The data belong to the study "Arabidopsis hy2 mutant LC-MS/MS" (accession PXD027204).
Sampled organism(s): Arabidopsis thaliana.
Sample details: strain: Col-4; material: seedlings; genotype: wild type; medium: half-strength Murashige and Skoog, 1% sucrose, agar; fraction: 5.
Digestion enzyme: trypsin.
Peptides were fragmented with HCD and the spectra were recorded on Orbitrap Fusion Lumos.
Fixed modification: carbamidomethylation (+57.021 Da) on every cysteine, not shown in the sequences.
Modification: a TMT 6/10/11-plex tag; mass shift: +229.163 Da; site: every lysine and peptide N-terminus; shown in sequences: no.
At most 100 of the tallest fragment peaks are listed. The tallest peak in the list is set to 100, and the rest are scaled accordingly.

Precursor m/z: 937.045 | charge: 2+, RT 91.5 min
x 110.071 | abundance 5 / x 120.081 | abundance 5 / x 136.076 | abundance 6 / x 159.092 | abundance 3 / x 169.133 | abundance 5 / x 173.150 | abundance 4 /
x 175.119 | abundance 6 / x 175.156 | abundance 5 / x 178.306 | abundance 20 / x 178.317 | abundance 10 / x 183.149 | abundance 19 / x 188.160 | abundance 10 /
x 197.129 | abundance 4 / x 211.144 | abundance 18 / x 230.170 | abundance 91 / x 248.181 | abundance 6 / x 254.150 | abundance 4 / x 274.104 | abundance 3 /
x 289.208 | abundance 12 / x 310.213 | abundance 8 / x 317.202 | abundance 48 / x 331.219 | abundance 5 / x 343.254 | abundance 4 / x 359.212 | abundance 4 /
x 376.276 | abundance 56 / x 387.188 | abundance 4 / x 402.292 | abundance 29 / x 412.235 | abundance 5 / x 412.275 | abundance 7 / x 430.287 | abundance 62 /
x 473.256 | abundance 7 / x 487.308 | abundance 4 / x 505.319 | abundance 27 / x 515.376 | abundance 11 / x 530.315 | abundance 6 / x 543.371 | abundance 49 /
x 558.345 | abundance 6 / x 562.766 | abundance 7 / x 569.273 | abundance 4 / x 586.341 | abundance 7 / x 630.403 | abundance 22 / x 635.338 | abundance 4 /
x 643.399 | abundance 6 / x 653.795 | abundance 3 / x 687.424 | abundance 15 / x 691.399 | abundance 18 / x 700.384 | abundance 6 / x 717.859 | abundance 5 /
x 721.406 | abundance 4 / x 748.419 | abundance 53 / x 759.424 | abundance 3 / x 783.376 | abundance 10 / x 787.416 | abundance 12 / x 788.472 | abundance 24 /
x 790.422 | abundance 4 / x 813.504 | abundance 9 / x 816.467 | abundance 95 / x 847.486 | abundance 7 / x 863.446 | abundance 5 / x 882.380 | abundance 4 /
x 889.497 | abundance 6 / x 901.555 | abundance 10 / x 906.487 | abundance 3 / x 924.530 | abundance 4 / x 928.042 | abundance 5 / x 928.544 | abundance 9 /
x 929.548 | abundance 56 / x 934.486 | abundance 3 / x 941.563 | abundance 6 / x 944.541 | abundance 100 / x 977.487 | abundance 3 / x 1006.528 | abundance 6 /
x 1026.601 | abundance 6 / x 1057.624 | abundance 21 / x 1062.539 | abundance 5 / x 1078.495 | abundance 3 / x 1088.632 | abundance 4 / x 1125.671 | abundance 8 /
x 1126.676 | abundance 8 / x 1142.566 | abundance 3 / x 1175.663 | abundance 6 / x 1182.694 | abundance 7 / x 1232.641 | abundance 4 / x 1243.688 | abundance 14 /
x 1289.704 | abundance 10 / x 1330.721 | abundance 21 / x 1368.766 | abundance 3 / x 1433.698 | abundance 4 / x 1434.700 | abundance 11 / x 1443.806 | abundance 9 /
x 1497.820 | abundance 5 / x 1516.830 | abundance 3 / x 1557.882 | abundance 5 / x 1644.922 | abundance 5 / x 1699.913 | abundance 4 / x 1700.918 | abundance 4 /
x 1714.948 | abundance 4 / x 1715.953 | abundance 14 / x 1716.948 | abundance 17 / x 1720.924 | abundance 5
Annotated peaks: {"y1 +K": 376.28, "y2 +E": 505.32, "y3 +W": 691.40, "y4 +G": 748.42, "y5 +V": 847.49, "y6 +P": 944.54, "y7 +L": 1057.62, "y9 +GE": 1243.69, "y10 +S": 1330.72, "y11 +I": 1443.81, "b1 +S": 317.20, "b2 +I": 430.29, "b3 +I": 543.37, "b4 +S": 630.40, "b5 +G": 687.42, "b6 +E": 816.47, "b7 +L": 929.55, "b8 +P": 1026.60, "b9 +V": 1125.67, "b10 +G": 1182.69, "b11 +W": 1368.77, "b12 +E": 1497.82, "y2-H2O": 487.31, "b2-H2O": 412.28, "a1": 289.21, "a2": 402.29, "a3": 515.38, "a6": 788.47, "a7": 901.56, "prec-H2O++": 928.04, "int. PV-CO": 169.13, "int. LP-CO": 183.15, "int. PV": 197.13, "int. LP": 211.14, "int. PVG": 254.15, "int. SGE": 274.10, "int. LPV": 310.21, "int. ISGE": 387.19, "int. PVGWE": 569.27, "imm(W)": 159.09, "tag ion": 230.17, "prec-H2O++ M+1": 928.54, "b9 M+1": 1126.68}
Assignment: SIISGELPVGWEK
Est. probability: 0.99
Also possible: -
PTMs: only the fixed ones; Calculated mass: 1872.0762 Da; Matched intensity: 74%; Bonds covered: 12 of 12; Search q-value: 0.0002; Neutral mass: 1872.075 Da; Order not shown by the fragments: none